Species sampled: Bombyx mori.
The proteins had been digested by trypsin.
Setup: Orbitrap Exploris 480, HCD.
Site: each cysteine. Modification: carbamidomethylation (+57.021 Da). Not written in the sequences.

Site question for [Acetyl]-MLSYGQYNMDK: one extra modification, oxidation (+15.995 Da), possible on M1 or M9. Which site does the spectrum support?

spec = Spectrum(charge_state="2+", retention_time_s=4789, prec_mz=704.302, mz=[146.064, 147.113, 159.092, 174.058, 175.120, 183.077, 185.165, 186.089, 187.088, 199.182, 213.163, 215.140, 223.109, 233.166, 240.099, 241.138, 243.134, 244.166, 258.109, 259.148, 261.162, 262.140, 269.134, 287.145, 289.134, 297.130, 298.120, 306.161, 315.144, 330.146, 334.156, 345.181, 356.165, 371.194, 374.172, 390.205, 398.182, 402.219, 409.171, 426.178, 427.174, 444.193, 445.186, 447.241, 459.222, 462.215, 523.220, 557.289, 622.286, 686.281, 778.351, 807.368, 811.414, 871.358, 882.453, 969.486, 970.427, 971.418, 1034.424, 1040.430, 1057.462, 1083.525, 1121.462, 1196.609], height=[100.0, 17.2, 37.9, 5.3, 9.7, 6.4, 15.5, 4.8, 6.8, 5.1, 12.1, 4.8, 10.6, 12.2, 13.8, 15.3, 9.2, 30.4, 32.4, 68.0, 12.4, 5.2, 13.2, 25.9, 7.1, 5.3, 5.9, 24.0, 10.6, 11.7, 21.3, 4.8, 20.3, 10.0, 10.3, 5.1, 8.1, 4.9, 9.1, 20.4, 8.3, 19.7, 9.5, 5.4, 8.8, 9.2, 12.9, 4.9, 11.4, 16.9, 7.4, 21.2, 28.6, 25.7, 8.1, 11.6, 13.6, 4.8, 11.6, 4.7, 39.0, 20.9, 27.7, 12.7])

M9 accounts for b(2) at 287.145, y(7) at 871.358 and y(9) at 1121.462, which M1 cannot do. site: M9 | peptide: [Acetyl]-MLSYGQYNM[Oxidation]DK.

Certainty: probable, 85%
Annotation: y(1) (147.113), y(2) (262.140), y(3) (409.171), y(4) (523.220), y(5) (686.281), y(7) (871.358), y(8) (1034.424), y(9) (1121.462), b(1) (174.058), b(2) (287.145), b(3) (374.172), y(4)-CH4SO (459.222), y(5)-CH4SO (622.286), y(7)-CH4SO (807.368), y(7)-H2O 2+ (427.174), y(8)-CH4SO (970.427), y(9)-CH4SO (1057.462), b(2)-H2O (269.134), b(3)-H2O (356.165), a(1) (146.064), a(2) (259.148)